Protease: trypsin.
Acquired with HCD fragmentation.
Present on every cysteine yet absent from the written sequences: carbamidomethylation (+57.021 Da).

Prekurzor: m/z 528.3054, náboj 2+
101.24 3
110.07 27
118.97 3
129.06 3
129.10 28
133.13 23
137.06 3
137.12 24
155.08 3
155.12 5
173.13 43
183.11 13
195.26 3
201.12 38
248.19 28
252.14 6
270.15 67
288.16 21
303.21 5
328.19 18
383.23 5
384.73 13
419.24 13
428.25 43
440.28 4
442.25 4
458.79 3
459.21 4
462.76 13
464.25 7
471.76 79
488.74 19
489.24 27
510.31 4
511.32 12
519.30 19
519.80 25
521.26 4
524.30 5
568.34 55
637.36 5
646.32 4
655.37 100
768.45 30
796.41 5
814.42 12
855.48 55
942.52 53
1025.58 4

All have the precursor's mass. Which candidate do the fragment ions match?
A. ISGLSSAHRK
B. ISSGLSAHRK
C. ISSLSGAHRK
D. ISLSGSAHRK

C, which is ISSLSGAHRK. Matched b and y ions stand at 7 for A, 10 for B, 13 for C and 9 for D.

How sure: 0.99
Peak assignments: 655.37 -> y6, 471.76 -> y9^2, 270.15 -> b3-H2O, 855.48 -> y8, 568.34 -> y5, 942.52 -> y9, 173.13 -> a2, 428.25 -> y8^2, 201.12 -> b2, 768.45 -> y7, 129.10 -> y1-H2O, 110.07 -> H immonium, 288.16 -> b3, 519.30 -> parent-H2O^2, 328.19 -> y6^2, 384.73 -> y7^2, 462.76 -> y9-H2O^2, 183.11 -> b2-H2O, 419.24 -> y8-H2O^2, 511.32 -> y4, 383.23 -> b4-H2O, 637.36 -> y6-H2O, 303.21 -> y2, 440.28 -> y3